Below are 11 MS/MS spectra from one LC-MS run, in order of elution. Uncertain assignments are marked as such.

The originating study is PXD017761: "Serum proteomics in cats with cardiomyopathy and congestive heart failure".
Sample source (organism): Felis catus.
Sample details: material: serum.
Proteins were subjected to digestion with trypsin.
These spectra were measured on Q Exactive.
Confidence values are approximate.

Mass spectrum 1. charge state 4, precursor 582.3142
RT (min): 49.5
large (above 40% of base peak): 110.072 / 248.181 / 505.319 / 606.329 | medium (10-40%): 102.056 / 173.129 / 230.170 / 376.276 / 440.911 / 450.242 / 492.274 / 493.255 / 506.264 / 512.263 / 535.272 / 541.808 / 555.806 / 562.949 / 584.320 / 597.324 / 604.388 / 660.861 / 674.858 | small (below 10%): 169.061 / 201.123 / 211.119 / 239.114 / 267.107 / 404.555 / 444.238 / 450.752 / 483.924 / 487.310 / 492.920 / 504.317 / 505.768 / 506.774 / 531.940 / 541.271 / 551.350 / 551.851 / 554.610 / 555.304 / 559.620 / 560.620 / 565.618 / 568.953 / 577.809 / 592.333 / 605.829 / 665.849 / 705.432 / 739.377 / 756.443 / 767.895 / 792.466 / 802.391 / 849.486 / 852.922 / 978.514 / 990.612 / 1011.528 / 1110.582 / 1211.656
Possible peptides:
1. [TMT6plex]-SRFTC[Carbamidomethyl]QVTHEGSTVEK[TMT6plex] via the M+2 peak	high
Explained intensity: 41%
What each peak is:
102.056 → imm(E)
110.072 → imm(H)
230.170 → cleaved tag
376.276 → y1
487.310 → y2-H2O
505.319 → y2
535.272 → y12³⁺
568.953 → y13³⁺
604.388 → y3
705.432 → y4
792.466 → y5
802.391 → y12²⁺
849.486 → y6
852.922 → y13²⁺

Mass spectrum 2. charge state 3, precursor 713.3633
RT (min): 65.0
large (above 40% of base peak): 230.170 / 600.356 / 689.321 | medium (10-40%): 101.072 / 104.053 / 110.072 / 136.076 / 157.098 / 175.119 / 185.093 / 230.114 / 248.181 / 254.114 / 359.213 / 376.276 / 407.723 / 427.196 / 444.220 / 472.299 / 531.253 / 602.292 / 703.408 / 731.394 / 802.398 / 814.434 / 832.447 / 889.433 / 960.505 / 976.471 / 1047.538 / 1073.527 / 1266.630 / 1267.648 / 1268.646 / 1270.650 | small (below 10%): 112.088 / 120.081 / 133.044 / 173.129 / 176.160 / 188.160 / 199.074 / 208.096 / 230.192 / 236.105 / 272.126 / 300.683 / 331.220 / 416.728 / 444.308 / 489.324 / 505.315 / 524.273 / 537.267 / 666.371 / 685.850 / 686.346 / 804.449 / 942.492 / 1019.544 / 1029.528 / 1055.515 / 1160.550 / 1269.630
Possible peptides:
1. [TMT6plex]-EIQMTQSP[Oxidation]SSLSASPGDR via the M+2 peak	high
Explained intensity: 66%
What each peak is:
101.072 → imm(Q)
104.053 → imm(M)
112.088 → imm(R-NH3)
157.098 → int(SP-CO)
175.119 → y1
185.093 → int(SP)
230.114 → int(TQ)
230.170 → cleaved tag
331.220 → a1
359.213 → b1
427.196 → y4-NH3
444.220 → y4
444.308 → a2
472.299 → b2
531.253 → y5
600.356 → b3
602.292 → y6
689.321 → y7
731.394 → b4
802.398 → y8
804.449 → a5
814.434 → b5-H2O
832.447 → b5
889.433 → y9
942.492 → b6-H2O
960.505 → b6
976.471 → y10
1019.544 → a7
1029.528 → b7-H2O
1047.538 → b7

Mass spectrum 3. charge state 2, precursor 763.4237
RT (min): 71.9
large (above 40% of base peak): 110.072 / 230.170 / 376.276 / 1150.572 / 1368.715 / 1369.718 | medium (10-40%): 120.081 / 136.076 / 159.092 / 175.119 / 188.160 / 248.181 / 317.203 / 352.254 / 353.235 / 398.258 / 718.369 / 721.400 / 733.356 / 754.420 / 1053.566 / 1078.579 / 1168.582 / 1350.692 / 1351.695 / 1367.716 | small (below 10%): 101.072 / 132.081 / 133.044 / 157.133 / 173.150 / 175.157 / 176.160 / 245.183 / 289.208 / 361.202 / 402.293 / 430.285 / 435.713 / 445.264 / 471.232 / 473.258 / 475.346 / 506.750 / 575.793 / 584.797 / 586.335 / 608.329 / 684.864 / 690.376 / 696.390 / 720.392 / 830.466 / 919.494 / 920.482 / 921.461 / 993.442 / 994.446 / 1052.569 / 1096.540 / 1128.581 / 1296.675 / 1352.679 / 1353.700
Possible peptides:
1. [TMT6plex]-SLHELFGDK[TMT6plex] with a sodium ion in place of a proton (+21.982 Da); the site is not settled	high
What each peak is:
110.072 → imm(H)
120.081 → imm(F)
230.170 → cleaved tag
289.208 → a1
317.203 → b1
376.276 → y1
402.293 → a2
430.285 → b2
575.793 → b8²⁺
690.376 → a4
718.369 → b4
754.420 → prec-H2O²⁺
1150.572 → b8

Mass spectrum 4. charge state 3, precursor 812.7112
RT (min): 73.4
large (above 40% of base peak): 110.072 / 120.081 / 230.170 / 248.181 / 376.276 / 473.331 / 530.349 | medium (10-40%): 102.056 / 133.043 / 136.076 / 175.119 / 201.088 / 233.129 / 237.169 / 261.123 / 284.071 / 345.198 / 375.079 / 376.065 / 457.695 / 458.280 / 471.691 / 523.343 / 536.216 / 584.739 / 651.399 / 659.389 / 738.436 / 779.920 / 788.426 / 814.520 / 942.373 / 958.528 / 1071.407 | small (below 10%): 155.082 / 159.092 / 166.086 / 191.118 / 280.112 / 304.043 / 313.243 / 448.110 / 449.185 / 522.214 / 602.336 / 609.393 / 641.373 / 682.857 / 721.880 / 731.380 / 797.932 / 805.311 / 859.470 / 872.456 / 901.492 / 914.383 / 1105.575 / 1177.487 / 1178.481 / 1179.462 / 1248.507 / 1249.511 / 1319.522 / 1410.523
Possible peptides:
1. [TMT6plex]-C[Carbamidomethyl]AC[Carbamidomethyl]SN[Ammonia-loss]HEPYFGYSGAFK[TMT6plex]	moderate
What each peak is:
102.056 → imm(E)
110.072 → imm(H)
120.081 → imm(F)
133.043 → imm(C(cam))
136.076 → imm(Y)
230.170 → cleaved tag
376.276 → y1
471.691 → b6²⁺
523.343 → y2
536.216 → b7²⁺
584.739 → b8²⁺
651.399 → y4
738.436 → y5
805.311 → b5
901.492 → y6
914.383 → a6
942.373 → b6
958.528 → y7
1071.407 → b7
1105.575 → y8

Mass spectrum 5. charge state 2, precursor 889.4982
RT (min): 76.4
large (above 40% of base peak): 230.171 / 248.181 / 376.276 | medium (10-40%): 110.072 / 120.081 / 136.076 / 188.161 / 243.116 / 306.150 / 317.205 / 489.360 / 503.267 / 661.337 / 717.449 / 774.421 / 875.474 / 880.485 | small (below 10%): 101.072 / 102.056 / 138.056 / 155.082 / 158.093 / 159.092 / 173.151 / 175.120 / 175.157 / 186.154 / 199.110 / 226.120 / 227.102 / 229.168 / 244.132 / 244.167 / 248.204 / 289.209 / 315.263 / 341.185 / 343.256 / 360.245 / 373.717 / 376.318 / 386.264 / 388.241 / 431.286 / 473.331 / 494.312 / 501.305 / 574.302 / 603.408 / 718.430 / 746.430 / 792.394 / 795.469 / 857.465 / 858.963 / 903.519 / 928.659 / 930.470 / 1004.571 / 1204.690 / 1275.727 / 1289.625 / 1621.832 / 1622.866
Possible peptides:
1. [TMT6plex]-SADASLTWNNLK[TMT6plex]	moderate
What each peak is:
159.092 → imm(W)
230.171 → cleaved tag
289.209 → a1
317.205 → b1
360.245 → a2
376.276 → y1
388.241 → b2
489.360 → y2
503.267 → b3
574.302 → b4
603.408 → y3
661.337 → b5
717.449 → y4
746.430 → a6
774.421 → b6
857.465 → b7-H2O
875.474 → b7
880.485 → prec-H2O²⁺
903.519 → y5
1004.571 → y6
1204.690 → y8
1275.727 → y9
1289.625 → b10

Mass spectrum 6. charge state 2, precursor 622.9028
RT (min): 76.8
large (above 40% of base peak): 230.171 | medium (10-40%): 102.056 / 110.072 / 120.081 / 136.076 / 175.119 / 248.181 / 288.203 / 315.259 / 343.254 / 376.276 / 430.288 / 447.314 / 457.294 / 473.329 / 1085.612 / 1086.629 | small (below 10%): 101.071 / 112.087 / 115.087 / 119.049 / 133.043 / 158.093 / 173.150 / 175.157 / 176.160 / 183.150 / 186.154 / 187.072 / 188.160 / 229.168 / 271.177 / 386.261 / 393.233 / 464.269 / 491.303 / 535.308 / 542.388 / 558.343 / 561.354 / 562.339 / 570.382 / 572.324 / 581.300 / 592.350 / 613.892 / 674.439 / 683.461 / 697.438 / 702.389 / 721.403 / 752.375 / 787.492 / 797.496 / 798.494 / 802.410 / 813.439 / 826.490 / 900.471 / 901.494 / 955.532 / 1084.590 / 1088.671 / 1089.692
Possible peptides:
1. [TMT6plex]-LNILN[Deamidated]AK[TMT6plex]	very high
Explained intensity: 38%
What each peak is:
230.171 → cleaved tag
315.259 → a1
343.254 → b1
376.276 → y1
430.288 → y2-NH3
447.314 → y2
457.294 → b2
542.388 → a3
562.339 → y3
570.382 → b3
613.892 → prec-H2O²⁺
683.461 → b4
798.494 → b5

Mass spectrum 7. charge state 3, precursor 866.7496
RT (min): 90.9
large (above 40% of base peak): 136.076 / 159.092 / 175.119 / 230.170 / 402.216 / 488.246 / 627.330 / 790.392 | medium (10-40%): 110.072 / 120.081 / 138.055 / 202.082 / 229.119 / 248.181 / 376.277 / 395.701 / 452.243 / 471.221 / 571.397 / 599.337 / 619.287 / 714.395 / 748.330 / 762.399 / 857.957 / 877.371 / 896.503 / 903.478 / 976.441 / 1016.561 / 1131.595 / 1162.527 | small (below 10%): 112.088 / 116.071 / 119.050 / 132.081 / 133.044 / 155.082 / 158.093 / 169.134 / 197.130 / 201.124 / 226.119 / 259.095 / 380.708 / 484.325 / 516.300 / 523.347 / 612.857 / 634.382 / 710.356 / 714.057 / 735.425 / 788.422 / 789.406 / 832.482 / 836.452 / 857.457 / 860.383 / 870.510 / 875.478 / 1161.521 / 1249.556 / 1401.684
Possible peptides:
1. [TMT6plex]-GDPQYLLDSNSW[Oxidation]VEEMPSER via the M+1 peak	high
Explained intensity: 66%
What each peak is:
112.088 → imm(R-NH3)
136.076 → imm(Y)
158.093 → y1-NH3
159.092 → imm(W)
175.119 → y1
201.124 → int(LD-CO)
202.082 → int(SN)
226.119 → int(PQ)
229.119 → int(LD)
230.170 → cleaved tag
259.095 → int(EE)
402.216 → b2
471.221 → y4-NH3
488.246 → y4
599.337 → a4
619.287 → y5
627.330 → b4
748.330 → y6
762.399 → a5
790.392 → b5
875.478 → a6
877.371 → y7
903.478 → b6
976.441 → y8
1016.561 → b7
1131.595 → b8
1401.684 → b11-H2O

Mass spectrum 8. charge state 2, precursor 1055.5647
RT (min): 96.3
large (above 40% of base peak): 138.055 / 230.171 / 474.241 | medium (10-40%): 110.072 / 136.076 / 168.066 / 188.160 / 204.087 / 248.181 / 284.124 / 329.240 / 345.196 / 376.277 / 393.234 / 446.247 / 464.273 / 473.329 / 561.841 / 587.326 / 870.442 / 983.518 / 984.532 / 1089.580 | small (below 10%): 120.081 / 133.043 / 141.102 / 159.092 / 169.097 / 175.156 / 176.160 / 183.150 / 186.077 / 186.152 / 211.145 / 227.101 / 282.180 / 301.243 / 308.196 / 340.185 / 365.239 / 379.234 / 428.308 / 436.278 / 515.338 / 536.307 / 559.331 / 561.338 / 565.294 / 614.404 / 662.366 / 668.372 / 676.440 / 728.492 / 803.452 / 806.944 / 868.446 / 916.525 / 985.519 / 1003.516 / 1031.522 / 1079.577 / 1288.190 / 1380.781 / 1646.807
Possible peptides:
1. [TMT6plex]-YAPELLYYAEEYK[TMT6plex]	high
Explained intensity: 28%
What each peak is:
136.076 → imm(Y)
230.171 → cleaved tag
365.239 → a1
376.277 → y1
393.234 → b1
436.278 → a2
464.273 → b2
668.372 → y3
803.452 → b5
868.446 → y5
916.525 → b6
1031.522 → y6
1079.577 → b7

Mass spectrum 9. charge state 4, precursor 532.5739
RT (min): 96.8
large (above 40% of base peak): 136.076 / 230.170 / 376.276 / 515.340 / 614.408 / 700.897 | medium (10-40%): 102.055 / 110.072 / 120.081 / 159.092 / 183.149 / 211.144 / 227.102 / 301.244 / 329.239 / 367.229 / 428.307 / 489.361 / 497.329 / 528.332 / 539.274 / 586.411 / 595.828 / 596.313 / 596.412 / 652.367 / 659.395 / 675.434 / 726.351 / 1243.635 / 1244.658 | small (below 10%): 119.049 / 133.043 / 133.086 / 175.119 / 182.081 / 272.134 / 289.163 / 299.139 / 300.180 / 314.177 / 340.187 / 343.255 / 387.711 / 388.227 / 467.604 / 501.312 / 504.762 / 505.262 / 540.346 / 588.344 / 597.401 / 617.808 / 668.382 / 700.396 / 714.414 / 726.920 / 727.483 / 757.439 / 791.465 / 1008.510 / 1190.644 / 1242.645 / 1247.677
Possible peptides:
1. [TMT6plex]-VVSVLPILHQDWLK[TMT6plex] + a sodium ion in place of a proton (+21.982 Da) (site open)	high
What each peak is:
110.072 → imm(H)
159.092 → imm(W)
183.149 → int(LP-CO)
211.144 → int(LP)
230.170 → cleaved tag
301.244 → a1
329.239 → b1
376.276 → y1
428.307 → b2
467.604 → y9³⁺
489.361 → y2
497.329 → b3-H2O
515.340 → b3
586.411 → a4
595.828 → y7²⁺
614.408 → b4
652.367 → y8²⁺
675.434 → y3
700.897 → y9²⁺
726.351 → int(PILHQD[Cation:Na])
726.920 → b11²⁺
727.483 → b5
757.439 → y10²⁺
1190.644 → y7

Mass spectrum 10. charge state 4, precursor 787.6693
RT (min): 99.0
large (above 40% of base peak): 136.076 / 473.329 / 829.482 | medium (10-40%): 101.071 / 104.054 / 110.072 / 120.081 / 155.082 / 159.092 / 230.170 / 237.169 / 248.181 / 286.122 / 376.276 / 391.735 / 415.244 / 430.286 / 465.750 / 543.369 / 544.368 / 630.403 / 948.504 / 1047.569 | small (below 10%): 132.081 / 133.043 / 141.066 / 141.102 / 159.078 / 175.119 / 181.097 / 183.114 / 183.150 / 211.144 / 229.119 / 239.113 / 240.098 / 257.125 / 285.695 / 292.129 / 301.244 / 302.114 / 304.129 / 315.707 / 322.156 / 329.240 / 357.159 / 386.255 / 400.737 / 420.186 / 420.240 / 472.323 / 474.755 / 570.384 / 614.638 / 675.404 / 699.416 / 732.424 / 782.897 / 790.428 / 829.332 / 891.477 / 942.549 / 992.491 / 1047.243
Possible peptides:
1. [TMT6plex]-VTISC[Carbamidomethyl]TGIDSYVGW[Oxidation]YQQIPGMAPK[TMT6plex] via the M+2 peak	high
Explained intensity: 77%
What each peak is:
101.071 → imm(Q)
104.054 → imm(M)
133.043 → imm(C(cam))
136.076 → imm(Y)
141.066 → int(TG-H2O)
155.082 → int(PG)
159.078 → int(TG)
159.092 → imm(W)
183.150 → int(IP-CO)
211.144 → int(IP)
229.119 → int(ID)
230.170 → cleaved tag
237.169 → y2²⁺
257.125 → int(QQ)
286.122 → int(PGM)
292.129 → int(YQ)
301.244 → a1
329.240 → b1
357.159 → int(PGMA)
376.276 → y1
415.244 → y6²⁺
420.186 → int(YQQ)
430.286 → b2
473.329 → y2
543.369 → b3
544.368 → y3
630.403 → b4
675.404 → y4
732.424 → y5
782.897 → prec-NH3⁴⁺
790.428 → b5
829.482 → y6
891.477 → b6
948.504 → b7

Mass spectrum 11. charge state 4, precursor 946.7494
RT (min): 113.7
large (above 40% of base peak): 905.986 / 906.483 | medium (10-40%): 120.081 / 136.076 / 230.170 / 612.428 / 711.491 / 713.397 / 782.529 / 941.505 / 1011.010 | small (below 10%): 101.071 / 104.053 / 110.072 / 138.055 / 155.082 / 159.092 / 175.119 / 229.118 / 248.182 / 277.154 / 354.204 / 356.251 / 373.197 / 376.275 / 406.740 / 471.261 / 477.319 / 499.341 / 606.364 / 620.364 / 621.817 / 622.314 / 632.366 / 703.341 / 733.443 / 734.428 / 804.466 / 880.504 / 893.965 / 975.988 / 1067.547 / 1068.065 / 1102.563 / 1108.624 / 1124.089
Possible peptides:
1. [TMT6plex]-APSVEVEMTSYLLLAYLTARPTPSSEDLSVASR via the M+1 peak	high
Explained intensity: 24%
What each peak is:
104.053 → imm(M)
136.076 → imm(Y)
175.119 → y1
230.170 → cleaved tag
632.366 → y6
713.397 → b5
893.965 → y17²⁺
941.505 → b7
1011.010 → y19²⁺
1067.547 → y20²⁺
1124.089 → y21²⁺